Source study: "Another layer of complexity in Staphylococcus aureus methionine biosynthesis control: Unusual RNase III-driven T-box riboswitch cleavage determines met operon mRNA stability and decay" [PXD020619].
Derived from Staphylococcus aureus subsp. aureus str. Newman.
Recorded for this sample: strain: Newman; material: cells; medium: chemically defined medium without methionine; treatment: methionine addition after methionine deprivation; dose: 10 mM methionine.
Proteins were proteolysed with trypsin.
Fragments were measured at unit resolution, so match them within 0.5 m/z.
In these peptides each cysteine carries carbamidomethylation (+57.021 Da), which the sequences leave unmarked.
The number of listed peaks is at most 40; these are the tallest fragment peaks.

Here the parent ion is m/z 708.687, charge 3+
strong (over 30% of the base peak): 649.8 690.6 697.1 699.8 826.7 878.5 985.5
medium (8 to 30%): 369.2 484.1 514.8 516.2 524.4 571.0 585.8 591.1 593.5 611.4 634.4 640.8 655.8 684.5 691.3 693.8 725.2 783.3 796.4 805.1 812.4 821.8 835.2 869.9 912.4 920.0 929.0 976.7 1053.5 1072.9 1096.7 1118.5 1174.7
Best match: HYSQPAQDTGNVTNEITIK(+8.01)
Certainty: confident
Other possibilities: none
Mods: a heavy SILAC label on K19 | Elemental formula: C84[13C]6H142N24[15N]2O33 | Calculated monoisotopic mass: 2123.0375 Da | Share of listed intensity explained: 52% | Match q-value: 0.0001 | Source protein: Transcriptional regulatory protein WalR (walR, A6QD57) | Stretches of unproven order: H1-Y2, S3-Q4, P5-A6, D8-T9, G10-V12, T13-N14
Ions assigned:
* 649.8 = b12^2
* 826.7 = y7
* 878.5 = b16^2
* 985.5 = b18^2
* 821.8 = b15^2
* 684.5 = b6
* 976.7 = b18-H2O^2
* 640.8 = b12-H2O^2
* 805.1 = y15^2
* 812.4 = b7
* 611.4 = y5
* 514.8 = b9^2
* 1096.7 = y10
* 369.2 = y3
* 516.2 = b4
* 920.0 = b17-H2O^2
* 912.4 = y17^2
* 929.0 = b17^2
* 593.5 = y5-H2O